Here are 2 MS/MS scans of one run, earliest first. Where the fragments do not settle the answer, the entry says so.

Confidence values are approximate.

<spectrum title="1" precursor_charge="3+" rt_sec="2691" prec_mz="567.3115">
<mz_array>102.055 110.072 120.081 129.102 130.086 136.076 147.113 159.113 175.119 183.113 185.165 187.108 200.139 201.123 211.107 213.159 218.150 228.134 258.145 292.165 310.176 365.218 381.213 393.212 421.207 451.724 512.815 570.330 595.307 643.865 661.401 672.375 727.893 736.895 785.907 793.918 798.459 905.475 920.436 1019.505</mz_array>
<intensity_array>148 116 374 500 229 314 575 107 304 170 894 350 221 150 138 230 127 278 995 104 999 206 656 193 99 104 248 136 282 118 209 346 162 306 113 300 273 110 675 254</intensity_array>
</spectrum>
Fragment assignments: 175.12 [y1 +R], 661.40 [y6], 798.46 [y7 +H], 512.82 [y9^2+ +LL], 570.33 [y10^2+ +D], 643.87 [y11^2+ +F], 672.38 [y12^2+ +G], 736.90 [y13^2+ +E], 793.92 [y14^2+ +N], 228.13 [b2 +IN], 727.89 [y13-H2O^2+], 211.11 [b2-NH3], 200.14 [a2], 102.06 [imm. E], 110.07 [imm. H], 120.08 [imm. F]
Best match: INEGFDLLHSGK[Methyl]SIR (fairly high)
PTMs: methylation on K12; Matched intensity: 30%; Measured neutral mass: 1698.913 Da

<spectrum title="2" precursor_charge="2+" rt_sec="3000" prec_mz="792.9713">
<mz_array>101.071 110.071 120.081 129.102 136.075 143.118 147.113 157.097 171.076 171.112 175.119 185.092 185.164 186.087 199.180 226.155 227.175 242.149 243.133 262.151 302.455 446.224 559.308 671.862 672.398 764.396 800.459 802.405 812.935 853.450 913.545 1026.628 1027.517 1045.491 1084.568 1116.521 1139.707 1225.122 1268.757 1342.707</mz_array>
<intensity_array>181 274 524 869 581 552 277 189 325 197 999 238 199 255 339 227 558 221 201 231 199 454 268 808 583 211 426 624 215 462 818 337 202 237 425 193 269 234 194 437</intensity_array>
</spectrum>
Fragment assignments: 175.12 [y1 +R], 262.15 [y2 +S], 800.46 [y7], 1026.63 [y9 +LL], 1139.71 [y10 +L], 1268.76 [y11 +E], 446.22 [b4], 559.31 [b5 +L], 672.40 [b6 +L], 101.07 [imm. Q]
Best match: SSK[Methyl]ELLLQPVTISR (medium)
Measured neutral mass: 1583.928 Da

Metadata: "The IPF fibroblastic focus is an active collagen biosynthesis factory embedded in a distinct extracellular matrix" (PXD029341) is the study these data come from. The biological material was derived from Homo sapiens. Experimental condition: material: lung tissue, laser capture microdissected; clinical group: non-fibrotic control. The digestion used trypsin. Instrument: Q Exactive HF; fragmentation: HCD.